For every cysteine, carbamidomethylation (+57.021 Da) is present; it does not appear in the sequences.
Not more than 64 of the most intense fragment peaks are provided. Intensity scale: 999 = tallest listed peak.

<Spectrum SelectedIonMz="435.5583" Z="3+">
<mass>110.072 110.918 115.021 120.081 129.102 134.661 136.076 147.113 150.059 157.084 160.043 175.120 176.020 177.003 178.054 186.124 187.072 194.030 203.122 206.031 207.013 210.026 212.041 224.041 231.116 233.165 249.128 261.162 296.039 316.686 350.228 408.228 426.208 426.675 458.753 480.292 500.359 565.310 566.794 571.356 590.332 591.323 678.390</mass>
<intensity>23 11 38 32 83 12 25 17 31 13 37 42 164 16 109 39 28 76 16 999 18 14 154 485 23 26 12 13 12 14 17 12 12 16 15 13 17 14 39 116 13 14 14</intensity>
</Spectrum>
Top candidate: ATSETHIYQVR (prob. 90%)
Mods: none
Chemical formula: C56H89N17O19
Precursor mass error: +0.8 ppm
Explained intensity: 6%
Bond coverage: 6 of 10
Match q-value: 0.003
Protein match: Cleavage and polyadenylation specificity factor subunit 2 (CPSF2, Q9P2I0)
Species: Homo sapiens
Precursor neutral mass: 1303.653 Da
Order not shown by the fragments: A1-T2, S3-E4, Y8-V10
Explained peaks: [(175.120, "y1+"), (565.310, "y4+"), (678.390, "y5+"), (408.228, "y6++"), (458.753, "y7++"), (566.794, "y9++"), (110.072, "H immonium"), (136.076, "Y immonium")]

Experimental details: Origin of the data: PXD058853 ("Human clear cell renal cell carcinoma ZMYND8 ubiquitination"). Material from Homo sapiens was analysed. Protease: trypsin. Source instrument: LTQ Orbitrap Elite. Fragment m/z values are singly charged equivalents where a charge could be assigned, and as recorded otherwise.